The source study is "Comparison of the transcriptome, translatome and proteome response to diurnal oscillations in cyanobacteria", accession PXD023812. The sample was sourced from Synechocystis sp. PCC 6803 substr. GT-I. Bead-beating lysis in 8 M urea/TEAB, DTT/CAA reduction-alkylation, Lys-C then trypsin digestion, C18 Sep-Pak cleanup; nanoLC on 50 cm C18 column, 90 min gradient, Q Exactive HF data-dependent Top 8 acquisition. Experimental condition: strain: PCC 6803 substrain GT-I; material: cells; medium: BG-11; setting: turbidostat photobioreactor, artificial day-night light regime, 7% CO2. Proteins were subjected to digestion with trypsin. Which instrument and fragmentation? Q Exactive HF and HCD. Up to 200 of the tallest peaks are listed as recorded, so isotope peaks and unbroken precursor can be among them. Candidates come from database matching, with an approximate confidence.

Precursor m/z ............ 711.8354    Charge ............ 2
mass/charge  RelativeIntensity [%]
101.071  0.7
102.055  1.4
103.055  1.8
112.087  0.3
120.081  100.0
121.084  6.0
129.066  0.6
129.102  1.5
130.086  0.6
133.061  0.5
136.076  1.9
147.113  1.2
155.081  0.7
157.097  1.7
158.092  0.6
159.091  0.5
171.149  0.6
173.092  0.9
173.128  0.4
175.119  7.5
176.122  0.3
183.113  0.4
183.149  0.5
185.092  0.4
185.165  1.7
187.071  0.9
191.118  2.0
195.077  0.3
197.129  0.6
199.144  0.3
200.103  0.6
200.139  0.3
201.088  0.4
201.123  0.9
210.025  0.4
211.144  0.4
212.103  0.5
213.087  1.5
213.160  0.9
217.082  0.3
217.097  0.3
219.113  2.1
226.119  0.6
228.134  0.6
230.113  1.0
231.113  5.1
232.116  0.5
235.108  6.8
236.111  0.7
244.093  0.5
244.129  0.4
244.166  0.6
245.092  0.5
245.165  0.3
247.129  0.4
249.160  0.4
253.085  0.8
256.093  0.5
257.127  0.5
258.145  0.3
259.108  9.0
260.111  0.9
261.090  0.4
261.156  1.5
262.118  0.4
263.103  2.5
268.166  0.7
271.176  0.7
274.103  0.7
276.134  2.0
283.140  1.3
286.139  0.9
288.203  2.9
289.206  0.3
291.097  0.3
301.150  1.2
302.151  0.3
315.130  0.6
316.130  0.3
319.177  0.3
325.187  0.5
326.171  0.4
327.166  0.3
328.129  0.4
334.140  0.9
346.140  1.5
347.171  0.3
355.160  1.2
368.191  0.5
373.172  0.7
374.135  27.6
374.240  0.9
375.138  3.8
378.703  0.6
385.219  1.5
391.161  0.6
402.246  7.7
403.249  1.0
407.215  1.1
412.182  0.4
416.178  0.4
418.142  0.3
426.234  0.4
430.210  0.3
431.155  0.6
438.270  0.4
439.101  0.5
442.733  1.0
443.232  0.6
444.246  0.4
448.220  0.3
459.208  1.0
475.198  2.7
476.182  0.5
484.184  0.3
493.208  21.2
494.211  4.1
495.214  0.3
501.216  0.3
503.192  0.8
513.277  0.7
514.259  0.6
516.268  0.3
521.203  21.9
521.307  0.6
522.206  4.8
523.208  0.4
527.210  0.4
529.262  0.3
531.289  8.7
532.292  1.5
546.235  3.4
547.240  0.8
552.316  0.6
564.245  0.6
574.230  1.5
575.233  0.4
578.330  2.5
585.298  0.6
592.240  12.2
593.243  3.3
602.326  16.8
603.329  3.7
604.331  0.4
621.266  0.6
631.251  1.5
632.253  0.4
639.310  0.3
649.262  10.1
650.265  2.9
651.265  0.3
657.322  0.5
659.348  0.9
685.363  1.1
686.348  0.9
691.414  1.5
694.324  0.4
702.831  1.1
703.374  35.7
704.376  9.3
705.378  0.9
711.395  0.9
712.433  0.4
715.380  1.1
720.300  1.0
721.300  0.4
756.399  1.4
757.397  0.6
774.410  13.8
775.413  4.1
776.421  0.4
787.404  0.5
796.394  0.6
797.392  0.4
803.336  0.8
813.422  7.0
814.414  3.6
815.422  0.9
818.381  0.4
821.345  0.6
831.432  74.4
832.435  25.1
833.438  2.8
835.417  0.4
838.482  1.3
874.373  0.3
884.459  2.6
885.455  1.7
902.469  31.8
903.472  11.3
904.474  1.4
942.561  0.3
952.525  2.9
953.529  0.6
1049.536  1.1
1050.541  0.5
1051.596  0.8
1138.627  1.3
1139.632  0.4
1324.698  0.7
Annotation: Imm-Q 101.071, Imm-E 102.055, Imm-R-17 112.087, Imm-F 120.081, Imm-F isotope 121.084, int. AG 129.066, int. AT-18 155.081, y1-17 158.092, int. AT 173.092, y1 175.119, y1 isotope 176.122, int. FA-28 191.118, int. AGA 200.103, int. NL-28 200.139, int. AE 201.088, int. GAT-18 212.103, int. FA 219.113, int. ATA-18 226.119, int. NL 228.134, int. GAT 230.113, a2 231.113, a2 isotope 232.116, int. FD-28 235.108, int. FD-28 isotope 236.111, int. EN 244.093, int. ATA 244.129, b2 259.108, b2 isotope 260.111, int. FD 263.103, y2-17 271.176, int. FAG 276.134, y2 288.203, y2 isotope 289.206, int. AGAT 301.150, int. AGAT isotope 302.151, int. AEN 315.130, int. DFA 334.140, a3 346.140, int. FAGA 347.171, b3 374.135, b3 isotope 375.138, y7-18^2 378.703, y3-17 385.219, int. DFAG 391.161, y3 402.246, y3 isotope 403.249, y8-18^2 407.215, int. TAEN 416.178, y9-18^2 442.733, y9-18^2 isotope 443.232, a4 493.208, a4 isotope 494.211, a4 2nd isotope 495.214, b4-18 503.192, y4-18 513.277, y4-17 514.259, y10-18^2 516.268, b4 521.203, b4 isotope 522.206, b4 2nd isotope 523.208, y4 531.289, y4 isotope 532.292, a5 564.245, b5-18 574.230, b5-18 isotope 575.233, y5-17 585.298, b5 592.240, b5 isotope 593.243, y5 602.326, y5 isotope 603.329, y5 2nd isotope 604.331, a6 621.266, b6-18 631.251, b6-18 isotope 632.253, b6 649.262, b6 isotope 650.265, b6 2nd isotope 651.265, y6-18 685.363, y6-17 686.348, precursor-18^2 702.831, y6 703.374, y6 isotope 704.376, y6 2nd isotope 705.378, b7 720.300, b7 isotope 721.300, y7-18 756.399, y7-18 isotope 757.397, y7 774.410, y7 isotope 775.413, y7 2nd isotope 776.421, b8-18 803.336, y8-18 813.422, b8 821.345, y8 831.432, y8 isotope 832.435, y8 2nd isotope 833.438, b9-18 874.373, y9-18 884.459, y9-18 isotope 885.455, y9 902.469, y9 isotope 903.472, y9 2nd isotope 904.474, y10 1049.536, y10 isotope 1050.541
Likeliest peptide: [Gln->pyro-Glu]-QFDFAGATAENLR
Assignment confidence: confident
Chemical formula: C63H91N17O21
Precursor mass error: -0.9 ppm
Backbone bonds with an ion: 11 of 12
Another precursor seems to contribute: VGESVNFLGFLNK/2 at m/z 712.38, with y1 147.113, b2 157.097, y2 261.156, b3 286.139, b4 373.172, y3 374.240, y4 521.307, y5 578.330, y6 691.414, y7 838.482, y8 952.525, y9 1051.596, y10 1138.627, y12 1324.698